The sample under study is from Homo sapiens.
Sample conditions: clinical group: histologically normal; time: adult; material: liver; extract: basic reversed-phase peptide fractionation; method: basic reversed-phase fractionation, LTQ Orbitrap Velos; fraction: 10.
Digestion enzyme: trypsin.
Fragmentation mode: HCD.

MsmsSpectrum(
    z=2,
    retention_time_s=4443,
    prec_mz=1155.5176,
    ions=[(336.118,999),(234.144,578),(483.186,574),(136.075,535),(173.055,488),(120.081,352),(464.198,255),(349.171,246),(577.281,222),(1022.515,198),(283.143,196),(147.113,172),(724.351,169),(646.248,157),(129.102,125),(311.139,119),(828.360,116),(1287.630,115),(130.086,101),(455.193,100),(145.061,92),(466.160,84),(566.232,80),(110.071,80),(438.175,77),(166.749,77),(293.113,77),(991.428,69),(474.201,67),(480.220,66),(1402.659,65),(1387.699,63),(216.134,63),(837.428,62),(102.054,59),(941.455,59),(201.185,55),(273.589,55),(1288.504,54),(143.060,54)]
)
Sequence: [Carbamyl]-EYFYYVDHQGQLFLDDSK
Confidence: 99%
Modified residues: carbamylation on the N-terminus
Formula: C107H144N24O34
Theoretical neutral mass: 2309.0277 Da
Cleavages seen: 14 of 17
Source protein: UPF0598 protein C8orf82 (C8orf82, Q6P1X6)
Location: 42-59
Taxon: Homo sapiens
Precursor neutral mass: 2309.021 Da
Annotation:
| m/z | ion |
|---|---|
| 102.05 | immonium E |
| 110.07 | immonium H |
| 120.08 | immonium F |
| 129.10 | y1-H2O |
| 130.09 | y1-NH3 |
| 136.08 | immonium Y |
| 145.06 | a1 |
| 147.11 | y1 |
| 173.06 | b1 |
| 216.13 | y2-H2O |
| 234.14 | y2 |
| 283.14 | internal YF-CO |
| 311.14 | internal YF |
| 336.12 | b2 |
| 349.17 | y3 |
| 438.18 | internal DHQG |
| 455.19 | a3 |
| 464.20 | y4 |
| 474.20 | internal YFY |
| 480.22 | internal VDHQ |
| 483.19 | b3 |
| 577.28 | y5 |
| 646.25 | b4 |
| 724.35 | y6 |
| 837.43 | y7 |
| 1022.52 | y9 |
| 1287.63 | y11 |
| 1402.66 | y12 |